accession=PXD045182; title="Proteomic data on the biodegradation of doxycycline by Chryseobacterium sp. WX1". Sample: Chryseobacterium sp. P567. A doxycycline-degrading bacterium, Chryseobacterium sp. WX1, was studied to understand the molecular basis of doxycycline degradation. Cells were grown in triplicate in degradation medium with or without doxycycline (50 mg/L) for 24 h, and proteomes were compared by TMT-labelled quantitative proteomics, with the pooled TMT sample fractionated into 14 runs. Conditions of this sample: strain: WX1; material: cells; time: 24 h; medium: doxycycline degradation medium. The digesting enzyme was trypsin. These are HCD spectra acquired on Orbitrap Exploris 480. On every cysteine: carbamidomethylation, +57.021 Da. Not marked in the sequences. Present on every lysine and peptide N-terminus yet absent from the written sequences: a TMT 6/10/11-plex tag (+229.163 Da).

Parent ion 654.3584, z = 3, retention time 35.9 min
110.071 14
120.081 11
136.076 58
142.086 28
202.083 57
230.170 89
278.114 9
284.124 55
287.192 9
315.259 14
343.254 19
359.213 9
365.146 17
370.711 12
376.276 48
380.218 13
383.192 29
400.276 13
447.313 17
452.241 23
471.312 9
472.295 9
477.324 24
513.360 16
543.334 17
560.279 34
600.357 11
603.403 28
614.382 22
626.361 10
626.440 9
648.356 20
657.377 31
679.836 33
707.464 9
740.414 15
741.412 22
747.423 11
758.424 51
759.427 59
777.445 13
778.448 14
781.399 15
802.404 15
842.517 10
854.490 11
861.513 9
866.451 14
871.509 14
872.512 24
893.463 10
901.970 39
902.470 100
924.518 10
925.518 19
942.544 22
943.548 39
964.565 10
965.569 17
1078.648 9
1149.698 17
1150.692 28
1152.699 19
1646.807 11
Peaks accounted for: 136.076 is Imm-Y, 230.170 is cleaved tag, 287.192 is b1, 365.146 is internal D(+21.98)NL, 370.711 is y4^2+, 376.276 is y1, 400.276 is b2, 452.241 is y5^2+, 513.360 is b3, 560.279 is y7^2+, 603.403 is y3, 626.440 is b4, 648.356 is parent-H2O^3+, 740.414 is y4, 781.399 is y11^2+, 842.517 is b6
Peptide call: GILISESEYDNLK + a sodium ion in place of a proton (+21.982 Da) (site open)
Assignment confidence: 90%
Next best: none close